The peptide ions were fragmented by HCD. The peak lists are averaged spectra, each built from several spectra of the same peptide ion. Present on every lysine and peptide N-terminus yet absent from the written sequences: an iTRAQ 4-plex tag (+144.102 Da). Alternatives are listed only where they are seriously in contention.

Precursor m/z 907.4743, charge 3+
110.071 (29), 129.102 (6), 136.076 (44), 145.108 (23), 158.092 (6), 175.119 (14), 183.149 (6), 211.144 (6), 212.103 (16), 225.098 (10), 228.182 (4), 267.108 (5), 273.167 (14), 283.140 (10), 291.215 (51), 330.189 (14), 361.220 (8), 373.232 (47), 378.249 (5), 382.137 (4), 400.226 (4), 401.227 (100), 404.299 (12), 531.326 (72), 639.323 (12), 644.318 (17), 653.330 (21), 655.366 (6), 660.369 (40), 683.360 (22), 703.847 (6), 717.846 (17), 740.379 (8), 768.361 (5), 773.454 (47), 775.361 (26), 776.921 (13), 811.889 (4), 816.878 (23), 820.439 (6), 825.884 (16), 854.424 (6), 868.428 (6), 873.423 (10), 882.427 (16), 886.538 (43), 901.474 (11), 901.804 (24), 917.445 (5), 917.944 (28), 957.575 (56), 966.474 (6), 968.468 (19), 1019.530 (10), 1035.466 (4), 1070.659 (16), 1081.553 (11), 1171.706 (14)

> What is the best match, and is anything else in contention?
QGAPGQGGGGGLSHEDTLALLEGLVSR - 0.99

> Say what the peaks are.
imm. H = 110.071 | whole tag = 145.108 | y1-NH3 = 158.092 | y1 = 175.119 | int SH = 225.098 | int HE = 267.108 | b1 = 273.167 | int PGQ = 283.140 | b2 = 330.189 | y3 = 361.220 | a3 = 373.232 | int HED = 382.137 | b3 = 401.227 | y5 = 531.326 | b14-H2O^2 = 644.318 | b14^2 = 653.330 | a6 = 655.366 | y6 = 660.369 | b6 = 683.360 | b15^2 = 717.846 | b7 = 740.379 | y7 = 773.454 | b16^2 = 775.361 | y14^2 = 776.921 | b17-H2O^2 = 816.878 | y15^2 = 820.439 | b17^2 = 825.884 | b9 = 854.424 | b18-H2O^2 = 873.423 | b18^2 = 882.427 | y8 = 886.538 | precursor-H2O^3 = 901.474 | precursor-NH3^3 = 901.804 | b19^2 = 917.944 | y9 = 957.575 | b11 = 968.468 | y21^2 = 1019.530 | y10 = 1070.659 | b12 = 1081.553 | y11 = 1171.706

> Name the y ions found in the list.
y1, y3, y5, y6, y7, y8, y9, y10, y11, y14, y15 and y21.

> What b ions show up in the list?
b1, b2, b3, b6, b7, b9, b11, b12, b14, b15, b16, b17, b18 and b19.

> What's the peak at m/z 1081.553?
At m/z 1081.553 the ion is b12, which denotes the first 12 residues (QGAPGQGGGGGL), charge 1+.